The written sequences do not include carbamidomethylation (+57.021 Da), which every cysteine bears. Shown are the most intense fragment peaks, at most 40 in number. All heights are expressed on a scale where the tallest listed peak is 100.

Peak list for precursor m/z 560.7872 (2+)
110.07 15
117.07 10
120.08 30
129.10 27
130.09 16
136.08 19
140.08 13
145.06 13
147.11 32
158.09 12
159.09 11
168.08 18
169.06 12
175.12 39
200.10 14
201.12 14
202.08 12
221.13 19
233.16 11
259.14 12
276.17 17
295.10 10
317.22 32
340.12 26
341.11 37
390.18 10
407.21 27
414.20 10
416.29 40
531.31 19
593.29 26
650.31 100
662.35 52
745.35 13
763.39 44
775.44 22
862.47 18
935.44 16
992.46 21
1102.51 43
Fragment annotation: 147.11 -> y1; 317.22 -> y3; 416.29 -> y4; 531.31 -> y5; 662.35 -> y6; 775.44 -> y7; 862.47 -> y8; 145.06 -> b2; 129.10 -> y1-H2O; 130.09 -> y1-NH3; 117.07 -> a2
Top candidate: GSNSLMDVGLK
Posterior probability: 99%
Other contenders: -
PTMs: none | Theoretical neutral mass: 1119.5594 Da | Mass error: +0.4 ppm | Matched intensity: 30% | Backbone bonds with an ion: 8 of 10 | Taxon: Spodoptera frugiperda | Observed mass: 1119.560 Da

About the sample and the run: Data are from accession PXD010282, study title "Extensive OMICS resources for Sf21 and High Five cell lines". Species listed for the study: Spodoptera frugiperda and Trichoplusia ni. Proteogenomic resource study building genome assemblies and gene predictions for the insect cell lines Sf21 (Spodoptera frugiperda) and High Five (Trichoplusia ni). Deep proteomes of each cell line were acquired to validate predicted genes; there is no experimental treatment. Sample conditions: strain: Sf21; material: cells; extract: tryptic peptides, high pH reversed-phase prefractionated; method: MaxQuant Andromeda peak list, HCD FTMS. Digestion: trypsin. The software merged each recognised isotope cluster into one peak at charge 1.